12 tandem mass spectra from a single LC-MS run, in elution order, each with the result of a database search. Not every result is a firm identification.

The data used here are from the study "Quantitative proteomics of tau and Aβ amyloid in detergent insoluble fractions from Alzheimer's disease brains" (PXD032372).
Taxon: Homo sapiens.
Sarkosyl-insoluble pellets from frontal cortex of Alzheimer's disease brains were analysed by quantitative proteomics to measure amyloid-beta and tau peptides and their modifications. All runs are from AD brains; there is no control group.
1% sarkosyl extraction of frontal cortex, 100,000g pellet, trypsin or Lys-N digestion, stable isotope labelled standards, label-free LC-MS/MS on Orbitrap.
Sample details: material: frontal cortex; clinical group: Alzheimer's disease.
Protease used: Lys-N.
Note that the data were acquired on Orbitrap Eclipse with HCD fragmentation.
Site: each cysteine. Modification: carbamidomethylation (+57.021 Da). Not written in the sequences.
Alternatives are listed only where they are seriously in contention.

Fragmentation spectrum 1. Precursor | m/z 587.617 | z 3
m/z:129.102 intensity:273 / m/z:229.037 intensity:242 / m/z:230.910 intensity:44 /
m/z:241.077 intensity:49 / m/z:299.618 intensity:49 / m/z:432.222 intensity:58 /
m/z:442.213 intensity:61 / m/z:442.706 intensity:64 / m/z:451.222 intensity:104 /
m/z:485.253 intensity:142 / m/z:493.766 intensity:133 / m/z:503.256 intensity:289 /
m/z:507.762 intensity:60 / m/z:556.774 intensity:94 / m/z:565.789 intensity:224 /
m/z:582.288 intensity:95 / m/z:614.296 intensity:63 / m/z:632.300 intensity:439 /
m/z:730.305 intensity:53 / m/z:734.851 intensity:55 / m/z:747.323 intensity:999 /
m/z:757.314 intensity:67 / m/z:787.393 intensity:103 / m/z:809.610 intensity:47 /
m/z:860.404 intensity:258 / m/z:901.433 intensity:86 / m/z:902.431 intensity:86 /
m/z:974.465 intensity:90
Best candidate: KQKGSEENLDEAREQ (highly likely)
Mods: none
Molecular formula: C70H117N23O30
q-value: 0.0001
Measured neutral mass: 1759.829 Da
Labelled peaks:
432.222	y3 +REQ
503.256	y4 +A
632.300	y5 +E
747.323	y6 +D
860.404	y7 +L
974.465	y8 +N
787.393	b7
901.433	b8 +N
451.222	b8++
507.762	b9++ +L
485.253	y4-H2O
614.296	y5-H2O
730.305	y6-NH3
442.213	b8-H2O++
442.706	b8-NH3++
734.851	b13-NH3++
902.431	b8 13C

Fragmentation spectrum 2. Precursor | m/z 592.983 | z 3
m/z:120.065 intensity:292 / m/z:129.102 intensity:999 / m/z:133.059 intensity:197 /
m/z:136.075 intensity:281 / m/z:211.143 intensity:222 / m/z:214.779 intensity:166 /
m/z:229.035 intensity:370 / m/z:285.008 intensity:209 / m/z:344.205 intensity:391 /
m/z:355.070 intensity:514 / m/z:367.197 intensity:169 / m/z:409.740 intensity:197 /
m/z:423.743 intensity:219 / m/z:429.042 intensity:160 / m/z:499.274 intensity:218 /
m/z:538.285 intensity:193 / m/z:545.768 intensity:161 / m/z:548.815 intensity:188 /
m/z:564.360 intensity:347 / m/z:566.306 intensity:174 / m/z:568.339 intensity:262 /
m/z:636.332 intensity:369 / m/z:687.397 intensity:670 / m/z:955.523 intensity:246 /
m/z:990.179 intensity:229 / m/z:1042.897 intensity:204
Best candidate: KKSYEPLEDPGVKSVT (highly likely)
Mods: none
Molecular formula: C79H129N19O27
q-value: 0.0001
Measured neutral mass: 1775.927 Da
Labelled peaks:
120.065	y1 +T
687.397	y7
344.205	y7++
129.102	b2++ +KK
636.332	b5 +SYE
367.197	b6++ +P
423.743	b7++ +L
545.768	b9++ +ED
211.143	internal PL
568.339	internal PGVKSV
136.075	imm Y

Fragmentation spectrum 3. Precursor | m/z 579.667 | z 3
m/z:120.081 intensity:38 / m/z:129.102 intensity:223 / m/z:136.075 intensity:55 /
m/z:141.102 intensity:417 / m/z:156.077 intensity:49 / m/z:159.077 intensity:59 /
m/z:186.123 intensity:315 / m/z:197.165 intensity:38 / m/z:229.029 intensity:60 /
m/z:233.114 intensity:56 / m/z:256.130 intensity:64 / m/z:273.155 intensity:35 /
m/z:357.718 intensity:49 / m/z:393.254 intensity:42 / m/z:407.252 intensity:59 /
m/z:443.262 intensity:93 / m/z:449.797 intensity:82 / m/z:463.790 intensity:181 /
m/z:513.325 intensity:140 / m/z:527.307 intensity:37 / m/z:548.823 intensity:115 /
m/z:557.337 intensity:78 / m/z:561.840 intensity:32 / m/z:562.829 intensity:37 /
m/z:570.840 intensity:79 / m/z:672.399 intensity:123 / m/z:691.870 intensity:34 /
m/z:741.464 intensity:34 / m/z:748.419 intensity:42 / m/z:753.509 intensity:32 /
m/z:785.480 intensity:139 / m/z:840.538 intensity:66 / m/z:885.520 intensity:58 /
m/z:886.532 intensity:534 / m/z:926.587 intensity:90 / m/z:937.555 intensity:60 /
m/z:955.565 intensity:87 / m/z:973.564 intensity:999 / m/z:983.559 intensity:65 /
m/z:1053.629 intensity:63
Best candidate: KIIEEAPAPGIKSEVR (highly likely)
Mods: none
Molecular formula: C77H133N21O24
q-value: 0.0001
Measured neutral mass: 1735.979 Da
Labelled peaks:
885.520	y8
443.262	y8++
527.307	y10++ +PA
562.829	y11++ +A
691.870	y13++ +EE
748.419	y14++ +I
357.718	y6-NH3++

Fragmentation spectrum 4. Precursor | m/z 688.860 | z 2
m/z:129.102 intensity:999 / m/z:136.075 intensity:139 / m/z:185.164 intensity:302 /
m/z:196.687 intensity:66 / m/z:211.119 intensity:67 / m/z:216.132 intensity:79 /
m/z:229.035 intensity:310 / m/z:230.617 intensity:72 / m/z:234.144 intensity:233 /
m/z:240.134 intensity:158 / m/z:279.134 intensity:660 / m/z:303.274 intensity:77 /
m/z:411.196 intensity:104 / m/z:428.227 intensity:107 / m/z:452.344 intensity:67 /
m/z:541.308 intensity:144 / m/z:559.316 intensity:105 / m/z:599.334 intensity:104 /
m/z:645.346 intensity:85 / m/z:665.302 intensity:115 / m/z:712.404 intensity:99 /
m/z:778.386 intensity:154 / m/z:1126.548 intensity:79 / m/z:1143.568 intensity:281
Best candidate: KGWNILTNSEKS (highly likely)
Mods: none
Molecular formula: C60H97N17O20
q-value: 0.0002
Measured neutral mass: 1375.705 Da
Labelled peaks:
234.144	y2 +KS
665.302	y6
778.386	y7 +L
599.334	b5
712.404	b6 +L
1143.568	b10
216.132	y2-H2O
1126.548	b10-NH3

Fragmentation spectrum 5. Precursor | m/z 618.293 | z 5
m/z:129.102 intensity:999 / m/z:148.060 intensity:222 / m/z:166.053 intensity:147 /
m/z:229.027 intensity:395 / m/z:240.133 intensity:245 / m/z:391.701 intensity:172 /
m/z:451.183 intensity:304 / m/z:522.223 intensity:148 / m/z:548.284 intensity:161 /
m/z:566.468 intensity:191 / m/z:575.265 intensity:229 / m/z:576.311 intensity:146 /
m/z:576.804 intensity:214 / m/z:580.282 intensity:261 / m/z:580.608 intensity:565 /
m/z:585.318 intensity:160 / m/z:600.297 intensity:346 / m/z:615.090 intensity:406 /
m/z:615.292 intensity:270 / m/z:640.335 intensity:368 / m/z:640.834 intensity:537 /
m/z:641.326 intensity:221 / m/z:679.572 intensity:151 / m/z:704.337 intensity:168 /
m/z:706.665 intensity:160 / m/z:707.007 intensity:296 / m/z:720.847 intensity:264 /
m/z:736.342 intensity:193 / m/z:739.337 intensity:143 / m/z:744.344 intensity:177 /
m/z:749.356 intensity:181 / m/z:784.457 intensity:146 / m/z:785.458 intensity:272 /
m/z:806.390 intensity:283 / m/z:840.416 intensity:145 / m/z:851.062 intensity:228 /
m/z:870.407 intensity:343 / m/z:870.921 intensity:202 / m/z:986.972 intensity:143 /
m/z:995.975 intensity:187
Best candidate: KQVEDEKNSFREQLEEEEEAKHNLE (highly likely)
Mods: none
Molecular formula: C129H203N37O51
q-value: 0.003
Measured neutral mass: 3086.429 Da
Labelled peaks:
148.060	y1 +E
640.335	y5
840.416	y7 +EA
744.344	y18+++
600.297	b5
707.007	b17+++
240.133	b2-NH3
986.972	b16-NH3++

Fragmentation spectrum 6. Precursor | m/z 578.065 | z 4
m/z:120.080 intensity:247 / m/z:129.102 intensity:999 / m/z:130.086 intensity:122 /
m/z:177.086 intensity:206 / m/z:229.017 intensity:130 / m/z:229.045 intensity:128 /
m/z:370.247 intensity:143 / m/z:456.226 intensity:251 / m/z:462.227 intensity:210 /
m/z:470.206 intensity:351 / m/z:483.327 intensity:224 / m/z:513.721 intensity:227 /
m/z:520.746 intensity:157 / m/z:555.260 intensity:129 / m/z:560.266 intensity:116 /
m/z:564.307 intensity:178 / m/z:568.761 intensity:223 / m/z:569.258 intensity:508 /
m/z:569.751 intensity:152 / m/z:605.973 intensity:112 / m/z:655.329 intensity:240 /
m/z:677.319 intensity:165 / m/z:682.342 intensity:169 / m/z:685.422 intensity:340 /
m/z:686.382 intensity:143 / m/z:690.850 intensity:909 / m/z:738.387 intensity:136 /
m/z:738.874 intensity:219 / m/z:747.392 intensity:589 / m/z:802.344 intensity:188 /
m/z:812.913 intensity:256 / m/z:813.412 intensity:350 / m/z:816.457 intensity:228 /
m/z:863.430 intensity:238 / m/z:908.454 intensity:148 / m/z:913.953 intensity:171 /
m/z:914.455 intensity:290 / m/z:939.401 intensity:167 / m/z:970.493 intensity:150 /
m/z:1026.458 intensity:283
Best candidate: KGAILTTMLATRNFSGGKSGGNK (highly likely)
Mods: none
Molecular formula: C98H169N31O31S
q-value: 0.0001
Measured neutral mass: 2308.231 Da
Labelled peaks:
462.227	y5
655.329	y13++
690.850	y14++ +A
747.392	y15++ +L
812.913	y16++ +M
863.430	y17++ +T
913.953	y18++ +T
970.493	y19++ +L
370.247	b4
483.327	b5 +L
685.422	b7 +TT
816.457	b8 +M
686.382	b13++
129.102	y1-H2O
130.086	y1-NH3
682.342	y14-NH3++
738.387	y15-H2O++
738.874	y15-NH3++
120.080	b3-H2O++
813.412	y16++ 13C
914.455	y18++ 13C

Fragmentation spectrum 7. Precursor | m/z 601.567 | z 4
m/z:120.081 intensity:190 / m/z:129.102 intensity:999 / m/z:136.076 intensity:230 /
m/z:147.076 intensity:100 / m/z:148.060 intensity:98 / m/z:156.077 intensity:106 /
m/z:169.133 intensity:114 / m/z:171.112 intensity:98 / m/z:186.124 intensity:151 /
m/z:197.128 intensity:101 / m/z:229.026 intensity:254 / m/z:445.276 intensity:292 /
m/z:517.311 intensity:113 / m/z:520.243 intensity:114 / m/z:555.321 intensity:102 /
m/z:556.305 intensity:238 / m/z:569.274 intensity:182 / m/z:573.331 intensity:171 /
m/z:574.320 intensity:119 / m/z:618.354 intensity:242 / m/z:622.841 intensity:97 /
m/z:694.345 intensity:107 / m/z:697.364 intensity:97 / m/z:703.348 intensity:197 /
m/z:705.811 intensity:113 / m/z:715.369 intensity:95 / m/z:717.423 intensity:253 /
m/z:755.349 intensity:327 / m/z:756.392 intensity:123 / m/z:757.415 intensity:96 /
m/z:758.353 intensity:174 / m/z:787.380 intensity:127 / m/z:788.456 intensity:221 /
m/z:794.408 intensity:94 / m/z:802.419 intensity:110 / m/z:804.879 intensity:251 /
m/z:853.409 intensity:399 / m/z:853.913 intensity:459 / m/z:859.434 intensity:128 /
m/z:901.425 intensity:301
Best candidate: KLQIASDENYKDPTNLQGKLQ (highly likely)
Mods: none
Molecular formula: C104H171N29O36
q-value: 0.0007
Measured neutral mass: 2402.239 Da
Labelled peaks:
147.076	y1 +Q
445.276	y4 +GKL
573.331	y5 +Q
703.348	b12++
715.369	b19+++
556.305	y5-NH3
694.345	b12-H2O++
136.076	imm Y
Likely co-fragmented peptide: KTVEEAENIAVTSGVVR, charge 3, m/z 601.33; its peaks: y5 517.311, y6 618.354, y7 717.423, b7 787.380, y8 788.456, b8 901.425

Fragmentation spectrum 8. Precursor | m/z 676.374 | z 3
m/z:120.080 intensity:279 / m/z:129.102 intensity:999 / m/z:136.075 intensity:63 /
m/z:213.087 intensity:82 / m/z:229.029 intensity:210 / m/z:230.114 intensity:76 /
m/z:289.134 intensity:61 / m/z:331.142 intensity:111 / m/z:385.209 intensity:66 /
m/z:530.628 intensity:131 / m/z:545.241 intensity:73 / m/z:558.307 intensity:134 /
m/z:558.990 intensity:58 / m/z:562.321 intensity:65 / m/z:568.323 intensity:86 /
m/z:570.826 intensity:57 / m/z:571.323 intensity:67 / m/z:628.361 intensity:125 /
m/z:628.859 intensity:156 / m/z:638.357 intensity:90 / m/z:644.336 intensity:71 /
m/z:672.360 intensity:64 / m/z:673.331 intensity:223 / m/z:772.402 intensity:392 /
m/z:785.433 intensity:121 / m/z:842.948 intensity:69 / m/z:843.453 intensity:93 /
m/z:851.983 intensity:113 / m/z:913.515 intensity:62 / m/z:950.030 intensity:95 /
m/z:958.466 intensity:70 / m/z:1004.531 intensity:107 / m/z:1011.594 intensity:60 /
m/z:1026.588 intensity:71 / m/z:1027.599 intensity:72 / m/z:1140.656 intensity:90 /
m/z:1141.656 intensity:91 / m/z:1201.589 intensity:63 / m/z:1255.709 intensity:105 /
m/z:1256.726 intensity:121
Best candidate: KCAVVDVPFGGAKAGVKINP (highly likely)
Mods: only the fixed ones
Molecular formula: C91H151N25O25S
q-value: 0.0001
Measured neutral mass: 2026.100 Da
Labelled peaks:
230.114	y2 +NP
1011.594	y11
1255.709	y13 +PF
628.361	y13++
950.030	y19++
289.134	b2 +KC
558.307	b5 +AVV
673.331	b6 +D
772.402	b7 +V
1201.589	b12
842.948	b17++
213.087	y2-NH3
1141.656	y12-NH3
571.323	y12-NH3++
331.142	internal CAV
385.209	internal AVVD
120.080	imm F
628.859	y13++ 13C
843.453	b17++ 13C

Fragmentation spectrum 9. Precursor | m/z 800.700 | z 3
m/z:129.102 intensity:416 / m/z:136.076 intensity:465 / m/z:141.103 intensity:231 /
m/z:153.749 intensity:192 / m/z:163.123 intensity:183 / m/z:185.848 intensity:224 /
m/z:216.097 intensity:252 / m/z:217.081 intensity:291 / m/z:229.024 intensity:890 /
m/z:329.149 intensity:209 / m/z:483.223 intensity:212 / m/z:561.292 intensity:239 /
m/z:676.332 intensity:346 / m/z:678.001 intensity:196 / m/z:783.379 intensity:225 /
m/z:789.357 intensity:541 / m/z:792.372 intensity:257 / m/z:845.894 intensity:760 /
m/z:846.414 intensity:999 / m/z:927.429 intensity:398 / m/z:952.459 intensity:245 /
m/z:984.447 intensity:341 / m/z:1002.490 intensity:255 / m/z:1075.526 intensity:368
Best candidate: KSTQAGDDLMRCVDLYNQAQS (about even)
Measured neutral mass: 2399.078 Da
Labelled peaks:
789.357	b14++
845.894	b15++ +L
927.429	b16++ +Y
984.447	b17++ +N
216.097	y2-H2O
217.081	y2-NH3
136.076	imm Y

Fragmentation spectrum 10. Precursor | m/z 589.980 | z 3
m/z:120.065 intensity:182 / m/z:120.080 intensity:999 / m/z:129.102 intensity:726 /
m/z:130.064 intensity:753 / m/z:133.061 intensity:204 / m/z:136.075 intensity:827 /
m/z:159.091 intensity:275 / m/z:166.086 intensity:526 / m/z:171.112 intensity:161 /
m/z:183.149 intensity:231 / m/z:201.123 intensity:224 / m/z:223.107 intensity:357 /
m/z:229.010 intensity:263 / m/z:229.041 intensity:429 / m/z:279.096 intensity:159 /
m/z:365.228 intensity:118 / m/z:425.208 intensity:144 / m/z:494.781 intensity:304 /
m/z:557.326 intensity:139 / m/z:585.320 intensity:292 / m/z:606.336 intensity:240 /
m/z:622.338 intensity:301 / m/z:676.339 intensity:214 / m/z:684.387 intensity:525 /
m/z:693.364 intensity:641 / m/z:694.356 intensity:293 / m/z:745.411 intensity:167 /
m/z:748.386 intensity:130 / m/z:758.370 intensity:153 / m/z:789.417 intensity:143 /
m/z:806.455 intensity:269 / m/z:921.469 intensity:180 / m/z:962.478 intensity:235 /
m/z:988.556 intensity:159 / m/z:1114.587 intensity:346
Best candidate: KVEEVVYDLSIRGFN (almost certain)
Mods: none
Molecular formula: C80H126N20O25
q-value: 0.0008
Measured neutral mass: 1766.918 Da
Labelled peaks:
133.061	y1 +N
606.336	y5
693.364	y6 +S
806.455	y7 +L
921.469	y8 +D
585.320	b5
684.387	b6 +V
962.478	b8 +YD
676.339	y6-NH3
789.417	y7-NH3
557.326	a5
201.123	internal LS
279.096	internal YD
120.080	imm F
136.075	imm Y

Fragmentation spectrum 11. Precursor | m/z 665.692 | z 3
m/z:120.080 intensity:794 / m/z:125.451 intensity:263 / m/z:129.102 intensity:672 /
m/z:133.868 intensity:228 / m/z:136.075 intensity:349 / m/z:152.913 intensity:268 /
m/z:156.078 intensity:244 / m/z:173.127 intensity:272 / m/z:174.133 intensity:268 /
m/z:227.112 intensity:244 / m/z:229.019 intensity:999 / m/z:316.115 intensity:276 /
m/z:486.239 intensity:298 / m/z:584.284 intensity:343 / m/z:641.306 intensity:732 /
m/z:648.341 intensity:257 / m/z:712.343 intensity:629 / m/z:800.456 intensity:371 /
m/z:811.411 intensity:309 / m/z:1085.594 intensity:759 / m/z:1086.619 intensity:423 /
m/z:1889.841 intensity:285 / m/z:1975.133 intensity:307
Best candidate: KIPNIYAIGDVVAGPM[Oxidation]LAH (highly likely)
Mods: oxidation on M16
Molecular formula: C91H147N23O25S
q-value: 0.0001
Measured neutral mass: 1994.054 Da
Labelled peaks:
156.078	y1 +H
227.112	y2 +A
584.284	y5 +PM[Oxidation]L
641.306	y6 +G
712.343	y7 +A
811.411	y8 +V
800.456	b7
1085.594	b10 +IGD
648.341	y7-CH4SO
136.075	imm Y

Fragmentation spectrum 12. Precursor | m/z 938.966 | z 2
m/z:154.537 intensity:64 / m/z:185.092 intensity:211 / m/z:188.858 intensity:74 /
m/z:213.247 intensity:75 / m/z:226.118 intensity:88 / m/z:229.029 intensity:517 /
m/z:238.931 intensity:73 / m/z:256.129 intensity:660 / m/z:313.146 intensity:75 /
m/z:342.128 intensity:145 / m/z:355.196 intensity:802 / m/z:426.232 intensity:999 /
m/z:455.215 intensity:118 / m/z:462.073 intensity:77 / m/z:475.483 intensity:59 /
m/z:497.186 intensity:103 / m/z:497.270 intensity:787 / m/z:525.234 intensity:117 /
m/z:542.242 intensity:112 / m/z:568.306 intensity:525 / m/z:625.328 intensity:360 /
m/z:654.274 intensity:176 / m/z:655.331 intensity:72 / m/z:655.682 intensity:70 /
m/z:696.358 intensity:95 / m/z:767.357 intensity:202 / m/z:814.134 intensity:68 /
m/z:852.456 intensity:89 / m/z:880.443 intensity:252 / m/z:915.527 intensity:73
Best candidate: [Acetyl]-AAAVAAAGAGEPQSPDELLP (highly likely)
Mods: acetylation on the N-terminus
Molecular formula: C81H129N21O30
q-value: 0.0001
Measured neutral mass: 1875.917 Da
Labelled peaks:
185.092	b2 +[Acetyl]-AA
256.129	b3 +A
355.196	b4 +V
426.232	b5 +A
497.270	b6 +A
568.306	b7 +A
625.328	b8 +G
696.358	b9 +A
880.443	y8-H2O
226.118	internal PQ
342.128	internal PDE
455.215	internal PDEL
654.274	internal PQSPDE